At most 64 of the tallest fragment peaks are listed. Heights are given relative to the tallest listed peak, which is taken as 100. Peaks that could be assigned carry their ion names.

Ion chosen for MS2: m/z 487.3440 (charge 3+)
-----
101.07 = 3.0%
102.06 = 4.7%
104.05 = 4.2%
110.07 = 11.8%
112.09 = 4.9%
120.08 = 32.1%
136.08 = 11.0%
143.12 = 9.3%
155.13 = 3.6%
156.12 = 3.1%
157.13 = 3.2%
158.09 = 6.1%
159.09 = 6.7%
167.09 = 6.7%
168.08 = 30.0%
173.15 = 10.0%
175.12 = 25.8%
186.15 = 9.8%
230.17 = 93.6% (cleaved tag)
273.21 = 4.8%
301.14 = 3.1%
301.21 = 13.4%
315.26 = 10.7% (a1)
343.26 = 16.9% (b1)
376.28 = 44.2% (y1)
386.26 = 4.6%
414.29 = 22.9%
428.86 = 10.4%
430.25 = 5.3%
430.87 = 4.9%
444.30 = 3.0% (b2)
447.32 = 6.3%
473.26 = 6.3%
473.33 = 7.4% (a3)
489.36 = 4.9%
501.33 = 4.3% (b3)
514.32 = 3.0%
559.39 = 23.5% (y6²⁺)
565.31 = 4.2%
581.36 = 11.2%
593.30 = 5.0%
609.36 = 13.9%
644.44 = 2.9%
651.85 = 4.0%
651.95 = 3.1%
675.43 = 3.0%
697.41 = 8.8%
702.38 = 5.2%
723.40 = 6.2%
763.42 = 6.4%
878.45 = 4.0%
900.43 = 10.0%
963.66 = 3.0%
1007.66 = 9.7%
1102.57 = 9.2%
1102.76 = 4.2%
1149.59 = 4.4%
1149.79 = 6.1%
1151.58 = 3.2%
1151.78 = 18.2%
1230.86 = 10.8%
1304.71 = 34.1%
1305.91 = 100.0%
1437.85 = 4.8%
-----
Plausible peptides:
#1 [+229.1629]-ITGLLK[+229.1629]K[+229.1629], probability 85%
#2 other, probability 15%
PTMs: a TMT 6/10/11-plex tag on the N-terminus, a TMT 6/10/11-plex tag on K6 and a TMT 6/10/11-plex tag on K7 | Molecular formula: C60[13C]12H129N12[15N]3O15 | Matched intensity: 26% | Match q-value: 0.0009 | Protein match: Protein translocase subunit SecA (secA, Q0K6N3)

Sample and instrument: Sample species: Cupriavidus necator H16. The proteins were cleaved with trypsin. Measurements were performed with Q Exactive as the instrument. These are deconvoluted peaks, so an ion of higher charge, the precursor included, can appear at its 1+ m/z.